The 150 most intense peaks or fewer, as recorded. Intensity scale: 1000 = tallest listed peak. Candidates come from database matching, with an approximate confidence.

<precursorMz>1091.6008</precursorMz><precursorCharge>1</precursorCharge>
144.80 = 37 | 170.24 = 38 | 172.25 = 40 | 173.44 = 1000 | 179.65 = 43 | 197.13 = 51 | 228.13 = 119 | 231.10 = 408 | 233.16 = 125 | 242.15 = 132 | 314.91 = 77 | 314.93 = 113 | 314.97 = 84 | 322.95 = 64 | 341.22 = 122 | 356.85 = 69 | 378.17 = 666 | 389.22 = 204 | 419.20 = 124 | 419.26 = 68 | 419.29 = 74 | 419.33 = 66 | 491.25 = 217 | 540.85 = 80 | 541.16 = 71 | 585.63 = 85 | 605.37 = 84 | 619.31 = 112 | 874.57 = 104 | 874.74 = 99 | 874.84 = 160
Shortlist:
1. TEFLQVIEI (0.95)
Modifications: none
Elemental formula: C51H82N10O16
Calculated mass: 1090.5910 Da
From protein: BRISC complex subunit Abraxas 2 (ABRAXAS2, Q15018)
Protein's organism: Homo sapiens
Residues the ladder does not order: T1-E2, V6-I9
Fragment ions: [(378.17, "b3"), (231.10, "b2"), (491.25, "b4"), (389.22, "internal-FLQ"), (341.22, "internal-LQV"), (619.31, "b5")]

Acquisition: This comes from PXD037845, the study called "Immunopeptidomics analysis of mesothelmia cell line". The sample comes from Homo sapiens. The workflow contained no protease digestion step. Acquisition instrument: Orbitrap Fusion.